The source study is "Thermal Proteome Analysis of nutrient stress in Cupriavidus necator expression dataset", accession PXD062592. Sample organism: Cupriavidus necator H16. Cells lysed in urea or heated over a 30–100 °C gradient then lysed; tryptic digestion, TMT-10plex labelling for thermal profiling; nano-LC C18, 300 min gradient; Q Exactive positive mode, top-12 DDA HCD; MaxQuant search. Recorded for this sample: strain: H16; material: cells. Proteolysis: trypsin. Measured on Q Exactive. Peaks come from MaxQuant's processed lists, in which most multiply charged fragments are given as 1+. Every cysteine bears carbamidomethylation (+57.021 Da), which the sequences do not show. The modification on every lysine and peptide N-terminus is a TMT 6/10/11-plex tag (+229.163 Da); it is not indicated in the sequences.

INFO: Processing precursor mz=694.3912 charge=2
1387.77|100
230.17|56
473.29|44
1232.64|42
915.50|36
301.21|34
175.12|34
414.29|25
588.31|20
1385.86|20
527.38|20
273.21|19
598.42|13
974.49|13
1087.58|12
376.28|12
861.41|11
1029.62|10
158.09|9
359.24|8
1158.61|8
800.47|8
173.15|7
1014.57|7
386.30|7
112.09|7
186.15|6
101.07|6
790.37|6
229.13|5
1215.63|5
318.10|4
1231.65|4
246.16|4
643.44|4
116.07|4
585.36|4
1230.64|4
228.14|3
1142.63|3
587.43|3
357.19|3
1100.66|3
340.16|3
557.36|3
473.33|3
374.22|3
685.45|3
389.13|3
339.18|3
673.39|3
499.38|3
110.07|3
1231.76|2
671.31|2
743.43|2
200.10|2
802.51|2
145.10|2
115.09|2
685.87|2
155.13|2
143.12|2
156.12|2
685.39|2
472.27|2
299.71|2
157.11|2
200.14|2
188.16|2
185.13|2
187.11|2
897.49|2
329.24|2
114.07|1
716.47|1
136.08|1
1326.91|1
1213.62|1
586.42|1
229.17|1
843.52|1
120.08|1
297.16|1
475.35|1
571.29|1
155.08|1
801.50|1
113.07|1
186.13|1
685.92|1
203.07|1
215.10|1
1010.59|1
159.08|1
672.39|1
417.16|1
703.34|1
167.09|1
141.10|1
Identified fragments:
  175.12 y1
  246.16 y2
  374.22 y3
  473.29 y4
  588.31 y5
  703.34 y6
  790.37 y7
  861.41 y8
  974.49 y9
  1087.58 y10
  301.21 b1
  414.29 b2
  527.38 b3
  598.42 b4
  685.45 b5
  800.47 b6
  915.50 b7
  1014.57 b8
  1142.63 b9
  157.11 y1-H2O
  158.09 y1-NH3
  229.13 y2-NH3
  357.19 y3-NH3
  571.29 y5-NH3
  897.49 b7-H2O
  273.21 a1
  386.30 a2
  499.38 a3
  685.39 precursor-H2O^2+
  159.08 internal-AS
  185.13 internal-LA
  187.11 internal-DV-CO
  200.10 internal-QA
  200.14 internal-VQ-CO
  203.07 internal-SD
  215.10 internal-DV
  228.14 internal-VQ
  318.10 internal-SDD
  389.13 internal-ASDD
  417.16 internal-SDDV
  101.07 imm(Q)
  112.09 imm(R-NH3)
  230.17 tag ion
Interpretation: ALLASDDVQAR
Conf.: very strong
Alternatives: n/a
Calculated monoisotopic mass: 1386.7670 Da
Precursor mass error: +0.6 ppm
Intensity explained: 58%
Bonds covered: 10 of 10
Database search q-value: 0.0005
Organism: Cupriavidus necator
Residues whose order the peaks leave open: none